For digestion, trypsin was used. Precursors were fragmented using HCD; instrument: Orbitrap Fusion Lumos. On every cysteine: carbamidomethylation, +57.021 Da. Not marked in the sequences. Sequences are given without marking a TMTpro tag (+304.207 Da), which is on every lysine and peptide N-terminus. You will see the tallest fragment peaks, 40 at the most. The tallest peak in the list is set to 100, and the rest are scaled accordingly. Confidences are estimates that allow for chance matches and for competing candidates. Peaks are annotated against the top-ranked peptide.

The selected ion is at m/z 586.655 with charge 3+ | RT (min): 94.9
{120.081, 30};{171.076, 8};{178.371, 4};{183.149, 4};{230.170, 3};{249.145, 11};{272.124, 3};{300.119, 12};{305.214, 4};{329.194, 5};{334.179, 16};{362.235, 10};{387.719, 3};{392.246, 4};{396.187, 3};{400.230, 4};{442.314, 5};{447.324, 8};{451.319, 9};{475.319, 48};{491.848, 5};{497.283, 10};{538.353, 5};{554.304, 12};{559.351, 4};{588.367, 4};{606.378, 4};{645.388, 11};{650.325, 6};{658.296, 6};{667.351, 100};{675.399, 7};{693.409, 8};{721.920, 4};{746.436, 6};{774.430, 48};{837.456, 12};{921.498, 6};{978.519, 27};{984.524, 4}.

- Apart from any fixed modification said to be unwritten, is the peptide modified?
  Yes. The peptide carries the following: oxidation on P3 and oxidation on P9.

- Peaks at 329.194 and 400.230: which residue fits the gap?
  Between the peaks lies a gap of 71.036, matching alanine (A), for which the residue mass is 71.037.

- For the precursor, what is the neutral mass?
  1756.943 Da, which is the difference m/z − 1.00728 multiplied by 3.

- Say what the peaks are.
  y3	329.194
y4	400.230
y5	497.283
y5^2	249.145
y6	554.304
y7	667.351
y7^2	334.179
y9	837.456
y10	984.524
b1	362.235
b2	475.319
b3	588.367
b4	645.388
b5	774.430
b6	921.498
b7	978.519
y7-17	650.325
a2	447.324
a5	746.436
internal P(ox)G	171.076
internal P(ox)GE	300.119
internal P(ox)GPAG	396.187
imm. F	120.081
intact tag	305.214

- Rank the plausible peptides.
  {"GLP(ox)GEFGLP(ox)GPAGPR": "90%"}

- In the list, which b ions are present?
  b1, b2, b3, b4, b5, b6 and b7.

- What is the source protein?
  Collagen alpha-2(I) chain (Col1a2, Q01149), residues 580 to 594.